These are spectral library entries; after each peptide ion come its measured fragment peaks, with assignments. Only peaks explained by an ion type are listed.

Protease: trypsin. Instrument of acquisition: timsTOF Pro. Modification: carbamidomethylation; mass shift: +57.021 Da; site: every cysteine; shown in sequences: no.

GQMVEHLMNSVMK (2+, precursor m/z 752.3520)
278.149 414 y2
317.123 791 b3
416.190 540 b4
497.213 264 internal MVEH
544.765 153 y9^2+
545.232 303 b5
578.292 484 y5
594.288 200 y10^2+
659.808 487 y11^2+
709.329 999 y6
743.847 377 precursor-NH3^2+
744.342 399 precursor-NH3^2+ 13C
767.375 208 a7
795.377 857 b7
822.412 880 y7
926.412 134 b8
959.471 498 y8
1040.438 138 b9
1088.510 795 y9
1109.486 132 b10-H2O
1110.453 175 b10-NH3
1127.485 287 b10
1187.589 136 y10
Match probability: 99%

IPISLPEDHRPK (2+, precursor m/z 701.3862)
324.227 71 b3
342.126 155 internal PED
411.253 411 b4
430.720 72 y7-H2O^2+
439.725 102 y7^2+
506.329 122 b5-H2O
537.320 267 y4
539.780 93 y9^2+
596.322 157 y10^2+
635.839 311 y11-H2O^2+
644.848 939 y11^2+
781.387 115 y6
878.444 999 y7
991.524 198 y8
1078.552 145 y9
1288.688 69 y11
Match probability: 99%

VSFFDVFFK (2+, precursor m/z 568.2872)
294.177 338 y2
316.160 125 b3-H2O
441.252 220 y3
463.232 98 b4-H2O
509.237 284 internal FFDV
522.305 105 y4-H2O
578.259 129 b5-H2O
655.343 73 y5
802.406 999 y6
949.475 303 y7
1036.521 296 y8
Match probability: 99%

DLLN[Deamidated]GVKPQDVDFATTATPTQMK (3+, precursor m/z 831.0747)
229.117 100 b2
342.195 179 b3
345.176 78 internal ATTA
457.228 83 b4
489.745 78 y9^2+
514.254 159 b5
581.813 78 b11-H2O^2+
587.277 119 y5-NH3
589.789 74 y11-H2O^2+
604.304 738 y5
613.315 174 b6
648.323 367 b12^2+
705.352 999 y6
721.863 91 b13^2+
741.402 76 b7
757.371 203 b14^2+
757.876 207 b14^2+ 13C
758.375 239 y7-H2O
776.395 412 y7
807.904 188 b15^2+
825.067 270 precursor-H2O^3+
825.404 498 precursor-NH3^3+
849.906 80 b16-NH3^2+
877.437 340 y8
978.482 824 y9
980.474 80 y18-H2O^2+
1049.536 74 y10
1067.003 125 y20-NH3^2+
1075.517 201 y20^2+
1076.025 349 y20^2+ 13C
1123.049 73 y21-H2O^2+
1295.622 112 b12
Match probability: 95%